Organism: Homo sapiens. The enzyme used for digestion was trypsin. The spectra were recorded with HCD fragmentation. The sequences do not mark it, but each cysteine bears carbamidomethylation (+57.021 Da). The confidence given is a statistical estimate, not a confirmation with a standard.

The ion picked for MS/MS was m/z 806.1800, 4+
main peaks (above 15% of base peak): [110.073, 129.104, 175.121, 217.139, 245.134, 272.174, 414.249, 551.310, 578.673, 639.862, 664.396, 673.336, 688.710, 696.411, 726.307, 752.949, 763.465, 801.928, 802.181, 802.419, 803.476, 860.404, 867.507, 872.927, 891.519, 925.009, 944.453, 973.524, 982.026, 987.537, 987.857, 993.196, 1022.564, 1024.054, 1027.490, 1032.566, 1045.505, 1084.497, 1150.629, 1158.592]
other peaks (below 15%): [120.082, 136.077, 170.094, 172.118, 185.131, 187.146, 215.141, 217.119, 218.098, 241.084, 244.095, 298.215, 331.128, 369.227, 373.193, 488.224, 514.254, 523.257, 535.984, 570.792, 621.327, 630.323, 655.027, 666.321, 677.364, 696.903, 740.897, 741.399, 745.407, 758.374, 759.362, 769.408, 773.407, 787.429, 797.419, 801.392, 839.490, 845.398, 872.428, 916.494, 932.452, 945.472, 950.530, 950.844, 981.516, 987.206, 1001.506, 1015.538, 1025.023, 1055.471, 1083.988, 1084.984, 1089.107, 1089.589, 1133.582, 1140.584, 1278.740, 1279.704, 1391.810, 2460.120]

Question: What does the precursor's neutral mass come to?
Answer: 3220.691 Da, calculated as (m/z − 1.00728) × 4.

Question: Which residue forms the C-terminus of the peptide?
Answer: Arginine (R)

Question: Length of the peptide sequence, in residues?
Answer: 30 amino acid residues.

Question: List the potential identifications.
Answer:
- MIQDGKGDVTITNDGATILKQMQVLHPAAR, probability 0.99

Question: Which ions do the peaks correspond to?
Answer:
* 175.121 = y1+ +R
* 414.249 = y4+ +PAA
* 551.310 = y5+ +H
* 664.396 = y6+ +L
* 763.465 = y7+ +V
* 891.519 = y8+ +Q
* 1022.564 = y9+ +M
* 1150.629 = y10+ +Q
* 1278.740 = y11+ +K
* 639.862 = y11++
* 1391.810 = y12+ +L
* 696.411 = y12++
* 752.949 = y13++ +I
* 803.476 = y14++ +T
* 535.984 = y14+++
* 867.507 = y16++ +GA
* 578.673 = y16+++
* 925.009 = y17++ +D
* 982.026 = y18++ +N
* 655.027 = y18+++
* 1032.566 = y19++ +T
* 688.710 = y19+++
* 1089.107 = y20++ +I
* 993.196 = y28+++
* 245.134 = b2+ +MI
* 373.193 = b3+ +Q
* 488.224 = b4+ +D
* 673.336 = b6+ +GK
* 845.398 = b8+ +GD
* 944.453 = b9+ +V
* 1045.505 = b10+ +T
* 523.257 = b10++
* 1158.592 = b11+ +I
* 630.323 = b12++ +T
* 1133.582 = y10-NH3+
* 916.494 = y17-NH3++
* 973.524 = y18-NH3++
* 1024.054 = y19-NH3++
* 1027.490 = b10-H2O+
* 514.254 = b10-H2O++
* 1140.584 = b11-H2O+
* 570.792 = b11-H2O++
* 621.327 = b12-H2O++
* 217.139 = a2+
* 801.928 = precursor-NH3++++
* 187.146 = int TI-CO
* 215.141 = int TI
* 244.095 = int QD
* 331.128 = int TND
* 110.073 = immonium H
* 802.181 = precursor-NH3++++ isotope

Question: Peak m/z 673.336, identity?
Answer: m/z 673.336 = b6+; the first 6 residues (MIQDGK), charge 1+.

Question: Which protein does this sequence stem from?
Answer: T-complex protein 1 subunit delta (CCT4, P50991), residues 60 to 89.

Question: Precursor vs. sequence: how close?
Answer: The calculated m/z comes out at 806.1747, for an error of +6.6 ppm.